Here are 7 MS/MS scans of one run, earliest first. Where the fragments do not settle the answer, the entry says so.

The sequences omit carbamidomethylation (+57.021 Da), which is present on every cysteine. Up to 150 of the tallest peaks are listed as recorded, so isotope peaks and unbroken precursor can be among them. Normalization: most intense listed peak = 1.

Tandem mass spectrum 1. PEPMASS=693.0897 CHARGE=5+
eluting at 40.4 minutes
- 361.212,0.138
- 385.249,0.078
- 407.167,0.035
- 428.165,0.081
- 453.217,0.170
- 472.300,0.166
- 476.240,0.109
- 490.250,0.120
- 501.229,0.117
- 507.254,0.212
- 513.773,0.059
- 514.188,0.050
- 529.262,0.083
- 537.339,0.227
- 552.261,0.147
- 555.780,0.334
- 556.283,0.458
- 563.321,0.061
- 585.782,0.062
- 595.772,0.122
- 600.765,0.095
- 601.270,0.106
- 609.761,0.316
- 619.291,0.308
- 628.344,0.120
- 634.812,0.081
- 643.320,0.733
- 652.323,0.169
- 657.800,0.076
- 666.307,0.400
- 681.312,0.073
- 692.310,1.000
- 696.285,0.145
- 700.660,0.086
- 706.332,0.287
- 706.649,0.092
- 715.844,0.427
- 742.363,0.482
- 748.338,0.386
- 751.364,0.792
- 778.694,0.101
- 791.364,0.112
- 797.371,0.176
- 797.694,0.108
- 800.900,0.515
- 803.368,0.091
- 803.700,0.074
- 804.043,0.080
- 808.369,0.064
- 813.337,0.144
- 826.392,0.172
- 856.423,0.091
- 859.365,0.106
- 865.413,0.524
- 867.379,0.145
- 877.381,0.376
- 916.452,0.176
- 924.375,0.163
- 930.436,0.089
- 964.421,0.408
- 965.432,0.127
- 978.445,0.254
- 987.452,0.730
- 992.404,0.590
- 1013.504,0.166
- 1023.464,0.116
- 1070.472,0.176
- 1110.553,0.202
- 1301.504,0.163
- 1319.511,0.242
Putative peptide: CGSGPVHIS(+79.97)GQ(+0.98)HLVAVEEDAESEDEEEEDVK
Posterior probability: 85%
Labelled peaks: 361.212 y3 | 490.250 y4 | 600.765 b12-H3PO4++ | 601.270 b12-H3PO4++ isotope | 619.291 y5 | 742.363 b15-H3PO4++ | 748.338 y6 | 808.369 b8 | 856.423 b17-H3PO4++ | 859.365 y7-H2O | 877.381 y7 | 978.445 b19-H3PO4++ | 992.404 y8 | 1319.511 y11-H2O

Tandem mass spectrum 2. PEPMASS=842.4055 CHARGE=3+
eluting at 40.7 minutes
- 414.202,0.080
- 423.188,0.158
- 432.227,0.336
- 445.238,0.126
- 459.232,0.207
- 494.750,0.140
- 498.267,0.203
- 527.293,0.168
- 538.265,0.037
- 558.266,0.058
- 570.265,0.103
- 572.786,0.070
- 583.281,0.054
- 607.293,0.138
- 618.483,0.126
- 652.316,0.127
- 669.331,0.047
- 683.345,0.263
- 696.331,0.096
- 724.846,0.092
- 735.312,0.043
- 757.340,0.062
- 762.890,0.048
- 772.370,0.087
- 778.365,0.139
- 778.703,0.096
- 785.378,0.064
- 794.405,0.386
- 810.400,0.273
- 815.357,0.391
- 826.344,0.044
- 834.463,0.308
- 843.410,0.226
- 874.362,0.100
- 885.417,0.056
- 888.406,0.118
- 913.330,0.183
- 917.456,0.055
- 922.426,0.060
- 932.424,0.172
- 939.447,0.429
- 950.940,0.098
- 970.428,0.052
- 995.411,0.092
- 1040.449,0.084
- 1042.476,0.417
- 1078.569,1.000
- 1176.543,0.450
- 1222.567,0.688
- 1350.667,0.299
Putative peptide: DGLHFLPHASSSAQSPCGSPGMKR picked at isotope +1
Posterior probability: 75%
Labelled peaks: 459.232 b8++ | 494.750 b9++ | 538.265 b10++ | 570.265 b5 | 683.345 b6 | 724.846 b14++ | 917.456 b8

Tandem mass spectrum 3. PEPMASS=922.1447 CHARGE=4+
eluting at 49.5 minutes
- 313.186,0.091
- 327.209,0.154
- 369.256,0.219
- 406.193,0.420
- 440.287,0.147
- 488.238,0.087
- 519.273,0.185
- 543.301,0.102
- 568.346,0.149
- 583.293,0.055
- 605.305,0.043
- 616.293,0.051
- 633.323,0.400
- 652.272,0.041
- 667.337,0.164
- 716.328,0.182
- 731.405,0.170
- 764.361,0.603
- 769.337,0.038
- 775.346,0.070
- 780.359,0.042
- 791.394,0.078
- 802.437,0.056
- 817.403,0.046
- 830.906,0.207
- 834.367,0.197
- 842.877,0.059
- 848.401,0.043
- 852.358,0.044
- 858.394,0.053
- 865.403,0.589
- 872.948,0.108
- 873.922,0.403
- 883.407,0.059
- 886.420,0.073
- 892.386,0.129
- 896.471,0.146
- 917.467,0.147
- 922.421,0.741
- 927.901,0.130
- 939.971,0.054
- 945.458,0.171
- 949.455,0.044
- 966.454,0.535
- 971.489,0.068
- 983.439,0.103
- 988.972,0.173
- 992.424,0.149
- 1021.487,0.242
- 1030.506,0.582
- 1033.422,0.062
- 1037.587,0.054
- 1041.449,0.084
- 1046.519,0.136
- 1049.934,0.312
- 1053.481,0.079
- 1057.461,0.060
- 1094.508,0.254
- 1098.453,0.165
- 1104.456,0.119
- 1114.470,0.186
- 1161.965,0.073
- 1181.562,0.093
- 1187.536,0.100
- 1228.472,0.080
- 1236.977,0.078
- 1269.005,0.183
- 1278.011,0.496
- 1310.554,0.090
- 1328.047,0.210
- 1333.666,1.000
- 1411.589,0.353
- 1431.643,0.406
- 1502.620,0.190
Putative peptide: AALLAQYADVT(+79.97)DEEDEADEKDDSGATTM(+15.99)NIGSDK picked at isotope +1
Posterior probability: 60%
Other contenders: AALLAQYADVTDEEDEADEKDDS(+79.97)GATTM(+15.99)NIGSDK picked at isotope +1 (prob. 20%); AALLAQYADVTDEEDEADEKDDSGAT(+79.97)TM(+15.99)NIGSDK picked at isotope +1 (prob. 5%)
Labelled peaks for the leading candidate: 369.256 b4 | 406.193 y4 | 440.287 b5 | 519.273 y5 | 568.346 b6 | 616.293 y6-NH3 | 633.323 y6 | 731.405 b7 | 769.337 y15-H2O++ | 780.359 y7 | 802.437 b8 | 817.403 y8-CH4SO | 834.367 y16-NH3++ | 842.877 y16++ | 917.467 b9 | 1046.519 y11-CH4SO | 1053.481 y10

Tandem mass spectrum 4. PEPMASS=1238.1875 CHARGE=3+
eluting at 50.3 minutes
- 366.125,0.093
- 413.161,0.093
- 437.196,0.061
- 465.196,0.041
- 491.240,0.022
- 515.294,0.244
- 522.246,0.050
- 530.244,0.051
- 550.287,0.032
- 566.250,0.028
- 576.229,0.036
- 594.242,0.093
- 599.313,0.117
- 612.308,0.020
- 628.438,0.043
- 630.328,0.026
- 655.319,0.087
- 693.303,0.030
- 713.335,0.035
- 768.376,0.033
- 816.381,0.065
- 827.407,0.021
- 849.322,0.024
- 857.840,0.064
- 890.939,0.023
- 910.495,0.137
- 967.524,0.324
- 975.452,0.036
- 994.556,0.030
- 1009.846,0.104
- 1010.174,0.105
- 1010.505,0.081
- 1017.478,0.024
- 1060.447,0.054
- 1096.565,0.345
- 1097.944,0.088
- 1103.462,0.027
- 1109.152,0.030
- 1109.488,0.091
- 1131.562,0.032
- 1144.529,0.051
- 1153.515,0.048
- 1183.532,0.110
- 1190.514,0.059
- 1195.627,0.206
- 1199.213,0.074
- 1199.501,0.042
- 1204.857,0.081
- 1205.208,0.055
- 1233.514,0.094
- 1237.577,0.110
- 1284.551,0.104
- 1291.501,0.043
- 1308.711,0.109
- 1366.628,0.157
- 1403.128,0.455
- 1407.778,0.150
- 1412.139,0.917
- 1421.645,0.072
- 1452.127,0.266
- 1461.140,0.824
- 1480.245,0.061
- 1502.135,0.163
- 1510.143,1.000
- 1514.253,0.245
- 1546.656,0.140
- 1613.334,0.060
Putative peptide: not identified

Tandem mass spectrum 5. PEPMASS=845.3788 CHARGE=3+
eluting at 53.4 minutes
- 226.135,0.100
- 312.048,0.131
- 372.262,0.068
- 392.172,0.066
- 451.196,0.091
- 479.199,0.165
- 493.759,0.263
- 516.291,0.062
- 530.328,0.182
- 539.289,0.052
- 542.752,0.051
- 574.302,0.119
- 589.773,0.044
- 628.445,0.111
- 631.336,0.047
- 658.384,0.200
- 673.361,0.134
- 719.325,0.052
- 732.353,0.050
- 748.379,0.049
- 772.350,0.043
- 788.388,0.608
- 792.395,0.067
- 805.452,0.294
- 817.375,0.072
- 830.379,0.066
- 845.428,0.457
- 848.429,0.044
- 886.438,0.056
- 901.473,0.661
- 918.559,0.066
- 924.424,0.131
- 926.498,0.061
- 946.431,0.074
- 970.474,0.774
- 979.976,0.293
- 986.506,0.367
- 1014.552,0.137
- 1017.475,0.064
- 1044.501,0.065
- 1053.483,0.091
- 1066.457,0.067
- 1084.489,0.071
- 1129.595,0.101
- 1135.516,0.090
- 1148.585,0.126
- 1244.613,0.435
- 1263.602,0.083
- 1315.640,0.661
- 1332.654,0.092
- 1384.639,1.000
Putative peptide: SPM(+15.99)FPALGEASS(+79.97)DDDLFQSAKPK
Posterior probability: 45%
Other contenders: SPM(+15.99)FPALGEAS(+79.97)SDDDLFQSAKPK (prob. 40%); S(+79.97)PM(+15.99)FPALGEASSDDDLFQSAKPK (prob. 10%)
Labelled peaks for the leading candidate: 372.262 y3 | 451.196 a4 | 479.199 b4 | 530.328 y5 | 658.384 y6 | 805.452 y7 | 817.375 b8 | 946.431 b9 | 1017.475 b10 | 1148.585 y10 | 1263.602 y11 | 1332.654 y12-H3PO4

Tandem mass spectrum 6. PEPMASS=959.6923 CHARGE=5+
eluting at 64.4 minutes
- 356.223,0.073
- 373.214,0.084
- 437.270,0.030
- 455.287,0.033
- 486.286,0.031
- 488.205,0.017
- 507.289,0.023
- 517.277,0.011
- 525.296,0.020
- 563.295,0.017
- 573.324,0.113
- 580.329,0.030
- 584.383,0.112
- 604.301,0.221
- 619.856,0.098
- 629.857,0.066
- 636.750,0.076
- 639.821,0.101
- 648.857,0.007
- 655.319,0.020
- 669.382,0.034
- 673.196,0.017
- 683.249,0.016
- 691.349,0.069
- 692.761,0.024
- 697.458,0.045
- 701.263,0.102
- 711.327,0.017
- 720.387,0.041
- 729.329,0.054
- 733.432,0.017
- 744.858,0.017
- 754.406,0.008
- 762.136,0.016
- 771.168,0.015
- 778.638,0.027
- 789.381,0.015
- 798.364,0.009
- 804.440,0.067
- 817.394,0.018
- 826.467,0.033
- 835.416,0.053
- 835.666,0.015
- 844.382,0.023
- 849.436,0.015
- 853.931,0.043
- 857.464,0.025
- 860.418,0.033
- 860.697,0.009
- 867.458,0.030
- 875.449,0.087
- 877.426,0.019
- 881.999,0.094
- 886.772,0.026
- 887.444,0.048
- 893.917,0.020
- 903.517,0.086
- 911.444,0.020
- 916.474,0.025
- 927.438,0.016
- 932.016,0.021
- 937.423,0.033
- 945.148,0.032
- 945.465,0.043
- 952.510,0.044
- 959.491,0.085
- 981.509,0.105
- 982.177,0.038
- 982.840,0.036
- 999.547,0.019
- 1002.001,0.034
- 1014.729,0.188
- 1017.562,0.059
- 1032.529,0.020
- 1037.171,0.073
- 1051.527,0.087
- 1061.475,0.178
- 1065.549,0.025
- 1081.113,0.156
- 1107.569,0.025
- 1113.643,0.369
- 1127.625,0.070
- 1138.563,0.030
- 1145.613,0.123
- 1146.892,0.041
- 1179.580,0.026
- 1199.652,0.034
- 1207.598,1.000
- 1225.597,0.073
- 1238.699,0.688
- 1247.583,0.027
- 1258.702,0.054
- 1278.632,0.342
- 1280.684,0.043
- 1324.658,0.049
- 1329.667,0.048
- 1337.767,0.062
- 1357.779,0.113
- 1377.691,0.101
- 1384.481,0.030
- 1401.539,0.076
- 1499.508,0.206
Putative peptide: SPVLQYLYYLAQIPIAM(+15.99)S(+79.97)PLSNNSLFLEYSKNPLREFLHK picked at isotope +1
Posterior probability: 20%
Other contenders: SPVLQYLYYLAQIPIAM(+15.99)S(+79.97)PLSN(+0.98)NSLFLEYSKNPLREFLHK (prob. 10%); SPVLQYLYYLAQIPIAM(+15.99)S(+79.97)PLSNN(+0.98)SLFLEYSKNPLREFLHK (prob. 10%); SPVLQYLYYLAQIPIAM(+15.99)SPLSNNS(+79.97)LFLEYSKNPLREFLHK picked at isotope +1 (prob. 5%)
Labelled peaks for the leading candidate: 507.289 b5-H2O | 525.296 b5 | 952.510 y15-NH3++ | 959.491 p^5 | 1017.562 y16++

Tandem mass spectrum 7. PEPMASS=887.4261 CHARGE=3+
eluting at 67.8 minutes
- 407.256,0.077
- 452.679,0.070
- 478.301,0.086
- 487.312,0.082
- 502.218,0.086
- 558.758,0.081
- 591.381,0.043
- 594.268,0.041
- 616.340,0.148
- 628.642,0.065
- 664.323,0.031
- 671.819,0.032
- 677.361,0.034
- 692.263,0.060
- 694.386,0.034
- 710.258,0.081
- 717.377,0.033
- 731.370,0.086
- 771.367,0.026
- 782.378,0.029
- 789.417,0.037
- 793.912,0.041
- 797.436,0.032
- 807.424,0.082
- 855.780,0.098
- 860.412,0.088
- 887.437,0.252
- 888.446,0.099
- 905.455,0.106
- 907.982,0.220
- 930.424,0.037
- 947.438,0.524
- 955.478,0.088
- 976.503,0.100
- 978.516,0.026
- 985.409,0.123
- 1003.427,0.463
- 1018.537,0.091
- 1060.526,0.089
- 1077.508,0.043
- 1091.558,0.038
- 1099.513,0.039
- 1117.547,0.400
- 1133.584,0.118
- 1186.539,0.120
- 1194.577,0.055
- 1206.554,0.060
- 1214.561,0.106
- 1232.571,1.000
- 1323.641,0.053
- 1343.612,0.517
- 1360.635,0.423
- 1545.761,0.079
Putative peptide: SPSWT(+79.97)APPVIALQN(+0.98)GLSEDEALQR
Posterior probability: 90%
Labelled peaks: 478.301 int PPVIA | 616.340 y5 | 671.819 y12-H2O++ | 710.258 b6 | 731.370 y6 | 860.412 y7 | 905.455 b9-H3PO4 | 930.424 y8-NH3 | 947.438 y8 | 985.409 b9-H2O | 1003.427 b9 | 1018.537 b10-H3PO4 | 1060.526 y9 | 1117.547 y10 | 1214.561 y11-H2O | 1232.571 y11 | 1343.612 y12-NH3 | 1360.635 y12

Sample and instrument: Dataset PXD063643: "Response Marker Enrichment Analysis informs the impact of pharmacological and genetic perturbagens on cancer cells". Sample source (organism): Homo sapiens. Experimental condition: strain: P31/FUJ; material: acute myeloid leukaemia cell line cells; health: acute myeloid leukaemia; treatment: cytarabine; dose: 2 µM; time: 24 h; extract: phosphopeptide enrichment (TiO2). Digested with trypsin. Run on Q Exactive.